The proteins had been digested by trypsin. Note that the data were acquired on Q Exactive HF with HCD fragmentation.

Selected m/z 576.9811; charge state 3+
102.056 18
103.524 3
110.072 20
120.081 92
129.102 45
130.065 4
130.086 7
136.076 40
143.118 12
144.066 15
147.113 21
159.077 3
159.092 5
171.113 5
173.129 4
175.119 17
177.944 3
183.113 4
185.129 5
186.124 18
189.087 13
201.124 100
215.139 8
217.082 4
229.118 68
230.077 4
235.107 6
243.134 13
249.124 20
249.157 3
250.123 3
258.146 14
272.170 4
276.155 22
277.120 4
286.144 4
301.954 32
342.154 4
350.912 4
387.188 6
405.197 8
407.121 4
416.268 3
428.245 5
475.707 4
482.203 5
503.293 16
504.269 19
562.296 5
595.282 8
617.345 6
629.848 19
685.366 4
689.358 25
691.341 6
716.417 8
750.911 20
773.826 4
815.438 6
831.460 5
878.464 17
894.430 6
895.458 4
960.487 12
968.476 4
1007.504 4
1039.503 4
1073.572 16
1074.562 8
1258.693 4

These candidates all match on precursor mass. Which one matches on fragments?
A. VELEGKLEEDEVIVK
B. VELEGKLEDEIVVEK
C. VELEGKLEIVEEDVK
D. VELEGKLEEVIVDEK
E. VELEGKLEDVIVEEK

Which one? E, VELEGKLEDVIVEEK.

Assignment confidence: near certain, 99%
Peak annotations: 147.113 is y_1 | 276.155 is y_2 | 405.197 is y_3 | 504.269 is y_4 | 617.345 is y_5 | 716.417 is y_6 | 960.487 is y_8 | 1073.572 is y_9 | 1258.693 is y_11 | 629.848 is y_11 2+ | 750.911 is y_13 2+ | 815.438 is y_14 2+ | 229.118 is b_2 | 129.102 is y_1-H2O | 130.086 is y_1-NH3 | 258.146 is y_2-H2O | 387.188 is y_3-H2O | 685.366 is y_12-H2O 2+ | 201.124 is a_2 | 102.056 is imm E